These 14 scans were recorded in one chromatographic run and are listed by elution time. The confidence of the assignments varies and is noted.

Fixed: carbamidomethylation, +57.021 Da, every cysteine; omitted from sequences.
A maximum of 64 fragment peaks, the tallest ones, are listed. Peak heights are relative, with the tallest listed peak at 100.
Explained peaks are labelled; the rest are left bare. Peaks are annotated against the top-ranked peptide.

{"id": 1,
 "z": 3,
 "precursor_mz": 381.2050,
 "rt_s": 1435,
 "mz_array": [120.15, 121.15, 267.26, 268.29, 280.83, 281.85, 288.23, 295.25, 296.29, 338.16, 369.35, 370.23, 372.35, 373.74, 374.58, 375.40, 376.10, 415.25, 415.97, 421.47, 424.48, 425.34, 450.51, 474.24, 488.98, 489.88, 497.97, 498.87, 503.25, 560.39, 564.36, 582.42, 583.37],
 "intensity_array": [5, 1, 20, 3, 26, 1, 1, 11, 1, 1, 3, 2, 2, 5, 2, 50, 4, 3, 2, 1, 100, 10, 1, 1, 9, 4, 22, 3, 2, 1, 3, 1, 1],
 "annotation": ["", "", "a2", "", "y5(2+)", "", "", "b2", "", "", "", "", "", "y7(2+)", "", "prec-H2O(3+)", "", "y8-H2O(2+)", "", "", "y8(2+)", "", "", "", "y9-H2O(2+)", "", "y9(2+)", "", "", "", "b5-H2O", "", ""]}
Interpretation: FFTADTGVRK
Match confidence: firm
Close rivals: none
PTMs: none; Chemical formula: C52H80N14O15; Matched intensity: 82%; Backbone bonds with an ion: 4 of 9

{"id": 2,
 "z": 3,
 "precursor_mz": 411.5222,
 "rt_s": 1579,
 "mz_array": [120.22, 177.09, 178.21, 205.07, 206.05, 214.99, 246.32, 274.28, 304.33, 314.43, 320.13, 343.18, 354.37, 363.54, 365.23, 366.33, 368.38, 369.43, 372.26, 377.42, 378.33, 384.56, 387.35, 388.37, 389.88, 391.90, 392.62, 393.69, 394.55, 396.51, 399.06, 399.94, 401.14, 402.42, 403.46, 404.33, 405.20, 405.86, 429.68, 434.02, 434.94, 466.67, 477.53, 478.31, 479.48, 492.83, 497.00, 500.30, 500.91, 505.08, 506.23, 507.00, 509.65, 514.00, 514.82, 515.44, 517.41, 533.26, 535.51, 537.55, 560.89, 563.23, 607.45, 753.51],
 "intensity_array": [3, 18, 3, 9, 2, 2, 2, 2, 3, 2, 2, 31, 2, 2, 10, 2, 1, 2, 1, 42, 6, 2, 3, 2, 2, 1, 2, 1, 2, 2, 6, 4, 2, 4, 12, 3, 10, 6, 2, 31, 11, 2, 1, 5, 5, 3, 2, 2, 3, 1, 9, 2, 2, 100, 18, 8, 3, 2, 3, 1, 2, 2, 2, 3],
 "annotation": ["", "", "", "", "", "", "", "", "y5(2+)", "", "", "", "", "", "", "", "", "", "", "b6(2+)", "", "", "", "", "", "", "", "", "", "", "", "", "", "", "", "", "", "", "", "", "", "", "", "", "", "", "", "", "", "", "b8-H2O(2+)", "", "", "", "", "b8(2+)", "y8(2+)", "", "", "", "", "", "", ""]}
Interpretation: KAHECKDCGK
Match confidence: good
Close rivals: none
PTMs: only the fixed ones; Chemical formula: C48H81N17O17S2; Matched intensity: 15%; Backbone bonds with an ion: 4 of 9

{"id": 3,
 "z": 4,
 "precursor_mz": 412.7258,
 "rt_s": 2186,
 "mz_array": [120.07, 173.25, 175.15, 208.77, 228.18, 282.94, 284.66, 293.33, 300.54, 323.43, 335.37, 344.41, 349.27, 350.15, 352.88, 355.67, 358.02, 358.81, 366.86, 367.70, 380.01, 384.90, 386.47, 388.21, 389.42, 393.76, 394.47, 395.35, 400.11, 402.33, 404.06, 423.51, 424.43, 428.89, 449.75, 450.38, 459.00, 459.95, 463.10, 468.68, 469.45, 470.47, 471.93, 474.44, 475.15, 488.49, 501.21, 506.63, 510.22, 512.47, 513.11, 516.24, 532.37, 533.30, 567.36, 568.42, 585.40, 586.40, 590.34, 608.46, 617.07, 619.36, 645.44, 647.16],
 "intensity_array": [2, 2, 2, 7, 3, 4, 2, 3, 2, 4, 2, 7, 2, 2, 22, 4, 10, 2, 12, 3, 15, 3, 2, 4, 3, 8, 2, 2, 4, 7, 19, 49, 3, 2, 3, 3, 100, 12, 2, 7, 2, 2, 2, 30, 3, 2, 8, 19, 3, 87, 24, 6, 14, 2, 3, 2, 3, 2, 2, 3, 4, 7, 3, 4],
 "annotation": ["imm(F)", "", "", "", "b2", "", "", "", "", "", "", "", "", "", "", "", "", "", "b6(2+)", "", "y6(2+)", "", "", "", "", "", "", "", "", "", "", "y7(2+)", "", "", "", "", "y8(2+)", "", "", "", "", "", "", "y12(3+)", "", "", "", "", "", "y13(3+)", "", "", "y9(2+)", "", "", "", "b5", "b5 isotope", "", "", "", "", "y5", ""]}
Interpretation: INKNDFASLNDLKR
Match confidence: firm
Close rivals: none
PTMs: none; Chemical formula: C71H118N22O23; Matched intensity: 55%; Backbone bonds with an ion: 7 of 13

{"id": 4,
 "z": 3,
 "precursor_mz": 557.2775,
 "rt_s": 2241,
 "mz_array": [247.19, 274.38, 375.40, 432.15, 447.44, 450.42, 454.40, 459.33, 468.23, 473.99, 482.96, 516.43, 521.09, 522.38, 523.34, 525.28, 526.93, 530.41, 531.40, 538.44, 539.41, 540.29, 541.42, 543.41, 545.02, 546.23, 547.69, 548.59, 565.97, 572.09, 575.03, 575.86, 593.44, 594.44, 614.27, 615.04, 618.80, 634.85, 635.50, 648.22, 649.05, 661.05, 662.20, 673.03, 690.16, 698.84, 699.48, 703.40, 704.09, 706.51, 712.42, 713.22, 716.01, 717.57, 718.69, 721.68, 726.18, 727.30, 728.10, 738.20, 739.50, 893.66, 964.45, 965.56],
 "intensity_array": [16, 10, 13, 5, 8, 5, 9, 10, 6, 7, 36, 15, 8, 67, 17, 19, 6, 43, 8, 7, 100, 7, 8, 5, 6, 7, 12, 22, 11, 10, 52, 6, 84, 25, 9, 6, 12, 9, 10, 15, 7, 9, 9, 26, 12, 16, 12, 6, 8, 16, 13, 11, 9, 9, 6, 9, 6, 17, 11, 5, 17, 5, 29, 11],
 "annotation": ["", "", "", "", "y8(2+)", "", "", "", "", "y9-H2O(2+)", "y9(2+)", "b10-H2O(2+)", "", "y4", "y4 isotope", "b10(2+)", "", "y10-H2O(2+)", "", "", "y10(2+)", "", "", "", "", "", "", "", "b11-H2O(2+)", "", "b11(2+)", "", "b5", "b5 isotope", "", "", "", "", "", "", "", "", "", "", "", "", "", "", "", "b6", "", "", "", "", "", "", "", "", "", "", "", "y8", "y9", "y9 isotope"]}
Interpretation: NHEDPLANTGVLFDK
Match confidence: fair
Close rivals: none

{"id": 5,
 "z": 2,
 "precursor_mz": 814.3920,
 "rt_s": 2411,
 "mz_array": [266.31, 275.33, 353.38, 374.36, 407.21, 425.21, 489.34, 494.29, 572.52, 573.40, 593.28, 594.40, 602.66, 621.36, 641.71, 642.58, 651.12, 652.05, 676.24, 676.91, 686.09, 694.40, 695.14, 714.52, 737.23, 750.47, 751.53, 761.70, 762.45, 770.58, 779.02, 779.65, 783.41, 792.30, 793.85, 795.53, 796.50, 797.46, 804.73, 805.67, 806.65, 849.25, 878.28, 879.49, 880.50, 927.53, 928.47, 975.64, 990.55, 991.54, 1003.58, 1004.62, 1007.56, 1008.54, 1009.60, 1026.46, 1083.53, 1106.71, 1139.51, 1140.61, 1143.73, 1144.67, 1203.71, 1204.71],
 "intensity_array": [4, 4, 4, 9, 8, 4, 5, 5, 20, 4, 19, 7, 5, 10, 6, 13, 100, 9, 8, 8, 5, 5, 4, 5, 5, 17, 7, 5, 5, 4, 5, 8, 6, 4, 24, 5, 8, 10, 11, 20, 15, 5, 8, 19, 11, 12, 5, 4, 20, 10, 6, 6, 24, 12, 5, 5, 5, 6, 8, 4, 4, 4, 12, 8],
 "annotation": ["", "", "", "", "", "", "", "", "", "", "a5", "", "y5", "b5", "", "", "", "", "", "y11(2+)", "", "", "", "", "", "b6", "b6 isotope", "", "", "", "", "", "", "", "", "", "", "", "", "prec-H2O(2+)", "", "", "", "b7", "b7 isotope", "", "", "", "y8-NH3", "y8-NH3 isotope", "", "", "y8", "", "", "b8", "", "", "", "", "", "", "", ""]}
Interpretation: QFEESEEFQTLLK
Match confidence: good
Close rivals: none
PTMs: none; Chemical formula: C73H110N16O26; Matched intensity: 28%; Backbone bonds with an ion: 5 of 12

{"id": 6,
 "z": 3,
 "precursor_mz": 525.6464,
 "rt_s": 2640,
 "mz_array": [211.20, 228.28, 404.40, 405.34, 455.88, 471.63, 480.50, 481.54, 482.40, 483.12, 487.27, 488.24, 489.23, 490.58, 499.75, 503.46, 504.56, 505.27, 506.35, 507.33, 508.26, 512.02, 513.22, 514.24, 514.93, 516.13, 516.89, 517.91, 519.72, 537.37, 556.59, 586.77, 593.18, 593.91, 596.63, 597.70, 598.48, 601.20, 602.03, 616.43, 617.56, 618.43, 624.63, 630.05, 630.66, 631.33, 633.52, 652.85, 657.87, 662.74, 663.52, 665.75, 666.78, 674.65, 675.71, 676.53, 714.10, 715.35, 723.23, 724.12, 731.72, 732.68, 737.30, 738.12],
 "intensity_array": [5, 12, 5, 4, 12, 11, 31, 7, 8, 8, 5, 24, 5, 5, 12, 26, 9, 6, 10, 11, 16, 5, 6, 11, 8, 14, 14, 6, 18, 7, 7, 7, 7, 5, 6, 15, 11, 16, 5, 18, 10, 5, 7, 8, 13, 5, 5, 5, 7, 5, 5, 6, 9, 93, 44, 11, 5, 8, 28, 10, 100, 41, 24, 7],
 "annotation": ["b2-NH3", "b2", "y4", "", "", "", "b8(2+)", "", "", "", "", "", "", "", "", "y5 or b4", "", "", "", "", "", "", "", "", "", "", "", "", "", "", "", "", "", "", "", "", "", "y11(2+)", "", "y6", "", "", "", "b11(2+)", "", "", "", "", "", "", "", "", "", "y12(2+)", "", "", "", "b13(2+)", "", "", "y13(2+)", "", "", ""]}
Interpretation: INFKVNKDIVSGLK
Match confidence: firm
Close rivals: none
PTMs: none; Chemical formula: C72H123N19O20; Matched intensity: 37%; Backbone bonds with an ion: 7 of 13

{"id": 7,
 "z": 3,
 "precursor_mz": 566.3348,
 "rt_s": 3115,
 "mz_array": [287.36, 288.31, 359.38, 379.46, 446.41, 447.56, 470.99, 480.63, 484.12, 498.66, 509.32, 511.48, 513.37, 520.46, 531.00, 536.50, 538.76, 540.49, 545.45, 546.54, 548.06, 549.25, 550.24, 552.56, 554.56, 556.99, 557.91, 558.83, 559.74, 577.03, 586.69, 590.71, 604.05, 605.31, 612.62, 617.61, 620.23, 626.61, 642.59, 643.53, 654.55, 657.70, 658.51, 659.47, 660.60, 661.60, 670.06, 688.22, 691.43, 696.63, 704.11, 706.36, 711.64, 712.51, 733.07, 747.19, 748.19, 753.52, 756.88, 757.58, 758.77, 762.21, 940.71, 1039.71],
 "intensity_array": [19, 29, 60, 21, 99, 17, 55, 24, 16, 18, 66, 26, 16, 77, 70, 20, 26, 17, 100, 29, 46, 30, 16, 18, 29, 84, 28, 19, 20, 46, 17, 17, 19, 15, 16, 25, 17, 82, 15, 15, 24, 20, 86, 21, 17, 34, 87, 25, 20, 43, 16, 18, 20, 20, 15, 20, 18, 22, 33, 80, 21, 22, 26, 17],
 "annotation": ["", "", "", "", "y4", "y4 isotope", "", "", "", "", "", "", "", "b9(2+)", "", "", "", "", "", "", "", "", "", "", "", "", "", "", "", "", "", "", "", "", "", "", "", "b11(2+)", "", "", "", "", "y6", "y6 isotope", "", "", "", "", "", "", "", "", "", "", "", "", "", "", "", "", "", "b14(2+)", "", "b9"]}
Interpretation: VIHLPPLIRDPPSSR
Match confidence: speculative
Close rivals: none

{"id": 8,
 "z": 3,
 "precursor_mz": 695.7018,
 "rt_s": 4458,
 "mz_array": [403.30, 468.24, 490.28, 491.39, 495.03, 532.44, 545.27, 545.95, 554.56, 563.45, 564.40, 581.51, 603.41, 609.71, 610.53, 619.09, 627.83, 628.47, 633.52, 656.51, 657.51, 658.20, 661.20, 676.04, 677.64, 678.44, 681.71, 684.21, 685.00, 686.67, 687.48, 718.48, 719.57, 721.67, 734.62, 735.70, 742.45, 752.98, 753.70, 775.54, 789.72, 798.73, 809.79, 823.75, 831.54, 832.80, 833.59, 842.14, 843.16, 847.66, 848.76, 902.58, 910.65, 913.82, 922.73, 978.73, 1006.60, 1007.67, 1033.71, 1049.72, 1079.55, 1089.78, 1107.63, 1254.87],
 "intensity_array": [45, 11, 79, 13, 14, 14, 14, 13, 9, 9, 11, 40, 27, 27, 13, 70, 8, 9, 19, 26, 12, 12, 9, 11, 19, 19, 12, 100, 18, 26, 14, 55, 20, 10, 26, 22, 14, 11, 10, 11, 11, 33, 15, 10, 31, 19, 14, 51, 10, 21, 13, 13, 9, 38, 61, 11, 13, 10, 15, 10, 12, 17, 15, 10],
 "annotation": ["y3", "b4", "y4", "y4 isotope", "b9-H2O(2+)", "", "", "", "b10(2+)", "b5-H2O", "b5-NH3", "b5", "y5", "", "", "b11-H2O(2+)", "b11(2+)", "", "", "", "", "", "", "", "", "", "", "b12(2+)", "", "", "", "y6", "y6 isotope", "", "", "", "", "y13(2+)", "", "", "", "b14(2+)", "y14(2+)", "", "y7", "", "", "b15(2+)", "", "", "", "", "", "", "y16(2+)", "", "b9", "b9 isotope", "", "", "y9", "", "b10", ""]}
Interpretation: QLPELPNTLTFIDISNNR
Match confidence: firm
Close rivals: none
PTMs: none; Chemical formula: C92H149N25O30; Matched intensity: 56%; Backbone bonds with an ion: 10 of 17

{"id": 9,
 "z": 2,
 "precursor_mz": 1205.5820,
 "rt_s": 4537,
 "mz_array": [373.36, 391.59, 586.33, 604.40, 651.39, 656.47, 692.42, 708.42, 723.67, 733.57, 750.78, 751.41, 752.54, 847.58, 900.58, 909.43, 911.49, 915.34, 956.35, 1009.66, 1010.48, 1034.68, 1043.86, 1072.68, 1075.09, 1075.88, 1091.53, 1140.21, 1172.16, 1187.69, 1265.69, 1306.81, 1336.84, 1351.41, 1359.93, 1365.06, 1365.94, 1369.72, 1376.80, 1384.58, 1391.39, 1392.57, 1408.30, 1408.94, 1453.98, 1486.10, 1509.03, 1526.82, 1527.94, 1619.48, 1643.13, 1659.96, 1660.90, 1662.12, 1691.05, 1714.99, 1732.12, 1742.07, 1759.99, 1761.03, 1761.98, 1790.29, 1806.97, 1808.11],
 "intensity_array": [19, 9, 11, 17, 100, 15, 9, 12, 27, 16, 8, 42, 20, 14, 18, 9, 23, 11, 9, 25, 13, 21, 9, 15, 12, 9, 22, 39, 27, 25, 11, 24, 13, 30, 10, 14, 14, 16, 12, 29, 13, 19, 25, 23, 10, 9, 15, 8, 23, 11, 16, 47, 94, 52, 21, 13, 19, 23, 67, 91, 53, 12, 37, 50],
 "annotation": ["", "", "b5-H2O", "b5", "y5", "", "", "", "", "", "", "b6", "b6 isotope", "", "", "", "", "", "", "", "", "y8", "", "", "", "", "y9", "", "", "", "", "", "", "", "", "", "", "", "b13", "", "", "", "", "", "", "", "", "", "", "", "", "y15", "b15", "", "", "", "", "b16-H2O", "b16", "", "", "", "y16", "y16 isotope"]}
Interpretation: TFFAHFPLGSTLGFHVPYQED
Match confidence: good
Close rivals: none
PTMs: none; Chemical formula: C116H156N26O31; Matched intensity: 37%; Backbone bonds with an ion: 6 of 20

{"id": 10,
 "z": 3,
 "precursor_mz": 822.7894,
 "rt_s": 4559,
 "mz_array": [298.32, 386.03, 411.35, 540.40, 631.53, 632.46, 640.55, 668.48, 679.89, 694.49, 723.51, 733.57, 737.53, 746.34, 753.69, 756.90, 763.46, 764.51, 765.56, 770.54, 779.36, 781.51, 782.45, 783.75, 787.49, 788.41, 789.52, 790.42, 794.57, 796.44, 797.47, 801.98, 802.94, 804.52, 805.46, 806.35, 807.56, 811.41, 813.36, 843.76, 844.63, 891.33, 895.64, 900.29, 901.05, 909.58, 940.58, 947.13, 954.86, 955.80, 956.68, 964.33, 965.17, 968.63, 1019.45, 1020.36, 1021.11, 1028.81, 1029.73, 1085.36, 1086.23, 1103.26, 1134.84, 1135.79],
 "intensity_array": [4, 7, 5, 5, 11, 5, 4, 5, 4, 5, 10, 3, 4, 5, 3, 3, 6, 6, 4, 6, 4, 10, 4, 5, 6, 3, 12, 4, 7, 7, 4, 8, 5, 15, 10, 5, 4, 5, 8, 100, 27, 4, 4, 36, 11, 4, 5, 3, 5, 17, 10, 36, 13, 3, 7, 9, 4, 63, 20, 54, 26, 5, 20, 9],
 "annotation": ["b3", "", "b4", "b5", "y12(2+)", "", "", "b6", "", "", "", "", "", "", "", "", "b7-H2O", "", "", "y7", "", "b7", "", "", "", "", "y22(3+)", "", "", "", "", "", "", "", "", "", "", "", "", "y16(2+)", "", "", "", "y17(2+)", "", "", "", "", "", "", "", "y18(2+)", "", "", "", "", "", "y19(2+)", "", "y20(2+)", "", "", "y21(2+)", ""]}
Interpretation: TPVLEQLPVLDASFADLGAPTRR
Match confidence: good
Close rivals: none
PTMs: none; Chemical formula: C110H180N30O34; Matched intensity: 52%; Backbone bonds with an ion: 9 of 22

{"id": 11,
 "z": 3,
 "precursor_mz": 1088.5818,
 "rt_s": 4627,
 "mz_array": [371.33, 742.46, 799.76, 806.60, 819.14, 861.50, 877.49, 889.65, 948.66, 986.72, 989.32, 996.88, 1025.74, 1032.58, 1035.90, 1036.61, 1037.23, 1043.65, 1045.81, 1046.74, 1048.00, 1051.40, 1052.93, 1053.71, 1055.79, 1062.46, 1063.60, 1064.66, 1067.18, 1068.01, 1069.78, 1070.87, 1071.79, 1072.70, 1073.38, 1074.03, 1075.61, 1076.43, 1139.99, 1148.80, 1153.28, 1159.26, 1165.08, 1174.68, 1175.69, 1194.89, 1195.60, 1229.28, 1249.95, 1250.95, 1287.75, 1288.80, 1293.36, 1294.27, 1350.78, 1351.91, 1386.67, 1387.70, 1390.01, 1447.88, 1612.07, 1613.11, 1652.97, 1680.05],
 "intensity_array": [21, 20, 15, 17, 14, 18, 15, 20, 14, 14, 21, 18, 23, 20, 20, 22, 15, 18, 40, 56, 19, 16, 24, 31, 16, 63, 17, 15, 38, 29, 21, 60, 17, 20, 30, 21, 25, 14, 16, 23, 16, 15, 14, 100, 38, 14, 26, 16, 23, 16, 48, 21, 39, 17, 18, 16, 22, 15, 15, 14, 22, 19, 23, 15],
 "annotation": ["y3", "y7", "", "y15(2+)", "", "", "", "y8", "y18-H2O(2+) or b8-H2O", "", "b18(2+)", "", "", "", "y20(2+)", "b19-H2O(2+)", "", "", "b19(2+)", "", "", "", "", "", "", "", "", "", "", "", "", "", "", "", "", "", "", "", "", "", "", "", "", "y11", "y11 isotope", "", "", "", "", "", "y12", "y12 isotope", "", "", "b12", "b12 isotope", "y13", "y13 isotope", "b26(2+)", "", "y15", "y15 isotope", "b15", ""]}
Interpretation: SVFKPFIFEVGVSQSPQVLSPTFGAQDPVR
Match confidence: good
Close rivals: none
PTMs: none; Chemical formula: C152H231N37O43; Matched intensity: 36%; Backbone bonds with an ion: 10 of 29

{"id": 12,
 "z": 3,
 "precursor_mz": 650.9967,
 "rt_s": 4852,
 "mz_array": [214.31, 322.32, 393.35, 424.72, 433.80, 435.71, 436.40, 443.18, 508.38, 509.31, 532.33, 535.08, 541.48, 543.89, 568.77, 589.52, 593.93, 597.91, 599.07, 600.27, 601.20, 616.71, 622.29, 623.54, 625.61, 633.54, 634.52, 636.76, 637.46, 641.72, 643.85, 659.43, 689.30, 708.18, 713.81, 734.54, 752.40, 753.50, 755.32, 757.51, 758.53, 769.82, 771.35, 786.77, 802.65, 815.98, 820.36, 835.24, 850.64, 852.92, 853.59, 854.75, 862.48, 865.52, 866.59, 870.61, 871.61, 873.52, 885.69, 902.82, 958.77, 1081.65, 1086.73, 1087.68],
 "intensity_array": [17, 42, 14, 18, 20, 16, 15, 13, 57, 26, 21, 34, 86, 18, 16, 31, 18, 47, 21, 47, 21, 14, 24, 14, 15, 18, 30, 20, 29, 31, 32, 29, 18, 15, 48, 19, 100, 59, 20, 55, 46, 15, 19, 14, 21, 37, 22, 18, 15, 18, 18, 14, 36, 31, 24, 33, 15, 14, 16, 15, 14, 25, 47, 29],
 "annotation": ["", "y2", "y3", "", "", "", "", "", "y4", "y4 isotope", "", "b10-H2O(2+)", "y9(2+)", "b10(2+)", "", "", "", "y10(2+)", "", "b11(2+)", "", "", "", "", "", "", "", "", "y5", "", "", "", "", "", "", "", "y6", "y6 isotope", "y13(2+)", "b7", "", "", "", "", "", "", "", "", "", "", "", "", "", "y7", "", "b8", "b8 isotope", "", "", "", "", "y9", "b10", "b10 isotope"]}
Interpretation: IDLTSNLISEIDEDAFR
Match confidence: firm
Close rivals: none
PTMs: none; Chemical formula: C84H135N21O32; Matched intensity: 47%; Backbone bonds with an ion: 9 of 16

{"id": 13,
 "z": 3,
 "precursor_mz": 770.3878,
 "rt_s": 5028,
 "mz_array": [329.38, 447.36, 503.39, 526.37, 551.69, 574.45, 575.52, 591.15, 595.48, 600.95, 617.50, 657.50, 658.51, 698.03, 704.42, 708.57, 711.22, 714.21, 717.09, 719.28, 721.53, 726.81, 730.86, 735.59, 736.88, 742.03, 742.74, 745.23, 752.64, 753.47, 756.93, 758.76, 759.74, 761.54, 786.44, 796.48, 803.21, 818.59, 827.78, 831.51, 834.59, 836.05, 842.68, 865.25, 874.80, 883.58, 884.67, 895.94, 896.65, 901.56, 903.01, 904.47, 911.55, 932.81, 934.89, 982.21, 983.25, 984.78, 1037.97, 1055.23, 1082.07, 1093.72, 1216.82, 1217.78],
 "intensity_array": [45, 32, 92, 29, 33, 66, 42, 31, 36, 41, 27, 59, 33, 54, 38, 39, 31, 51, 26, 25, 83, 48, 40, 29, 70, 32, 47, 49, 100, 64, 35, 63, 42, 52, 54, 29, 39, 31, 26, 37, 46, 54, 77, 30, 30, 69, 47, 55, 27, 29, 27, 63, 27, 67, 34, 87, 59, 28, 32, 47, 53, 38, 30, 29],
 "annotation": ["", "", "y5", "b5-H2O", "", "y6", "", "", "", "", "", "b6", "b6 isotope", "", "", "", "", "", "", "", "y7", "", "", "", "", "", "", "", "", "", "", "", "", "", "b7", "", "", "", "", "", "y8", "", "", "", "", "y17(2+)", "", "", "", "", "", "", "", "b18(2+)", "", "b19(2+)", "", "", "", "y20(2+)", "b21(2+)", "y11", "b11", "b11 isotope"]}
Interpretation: EAPFVLETSEIGSDLFAGVEAK
Match confidence: good
Close rivals: none
PTMs: none; Chemical formula: C104H161N23O36; Matched intensity: 31%; Backbone bonds with an ion: 12 of 21

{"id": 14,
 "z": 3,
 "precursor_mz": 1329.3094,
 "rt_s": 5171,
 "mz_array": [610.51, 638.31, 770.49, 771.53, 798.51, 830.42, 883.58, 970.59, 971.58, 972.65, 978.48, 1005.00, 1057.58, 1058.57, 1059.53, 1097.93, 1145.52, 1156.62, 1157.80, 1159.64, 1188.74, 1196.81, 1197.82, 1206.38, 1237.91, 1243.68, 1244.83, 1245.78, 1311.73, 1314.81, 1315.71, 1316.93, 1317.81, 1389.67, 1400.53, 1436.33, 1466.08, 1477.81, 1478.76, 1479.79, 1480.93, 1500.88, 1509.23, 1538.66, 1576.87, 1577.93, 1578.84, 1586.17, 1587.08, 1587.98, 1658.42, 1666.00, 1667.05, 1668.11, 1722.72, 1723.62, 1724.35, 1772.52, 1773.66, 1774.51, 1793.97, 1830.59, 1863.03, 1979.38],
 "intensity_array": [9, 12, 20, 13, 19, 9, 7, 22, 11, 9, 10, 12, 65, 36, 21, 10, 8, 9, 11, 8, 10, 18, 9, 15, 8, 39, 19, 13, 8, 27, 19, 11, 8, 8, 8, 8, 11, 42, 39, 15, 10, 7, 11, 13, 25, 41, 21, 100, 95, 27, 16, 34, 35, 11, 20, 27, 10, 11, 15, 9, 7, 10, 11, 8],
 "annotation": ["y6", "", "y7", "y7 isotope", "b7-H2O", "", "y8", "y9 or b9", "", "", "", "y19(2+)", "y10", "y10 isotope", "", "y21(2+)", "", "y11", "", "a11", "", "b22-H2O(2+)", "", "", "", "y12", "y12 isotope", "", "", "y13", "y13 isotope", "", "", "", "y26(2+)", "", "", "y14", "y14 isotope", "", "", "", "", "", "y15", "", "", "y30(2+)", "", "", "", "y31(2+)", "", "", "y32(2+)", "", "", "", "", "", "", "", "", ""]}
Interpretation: EKADVLCPGGCSLEEFSVFGNIVYASVSSICGAAVHR
Match confidence: good
Close rivals: none
PTMs: only the fixed ones; Chemical formula: C172H269N47O56S3; Matched intensity: 51%; Backbone bonds with an ion: 15 of 36

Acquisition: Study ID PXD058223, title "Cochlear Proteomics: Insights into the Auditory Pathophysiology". The sample is from Mus musculus. Conditions of this sample: strain: BALB/c; material: cochlea. enzyme=trypsin. The measurements used LTQ Orbitrap Velos as the mass spectrometer and CID for fragmentation. MS2 resolution: low (0.5 m/z tolerance).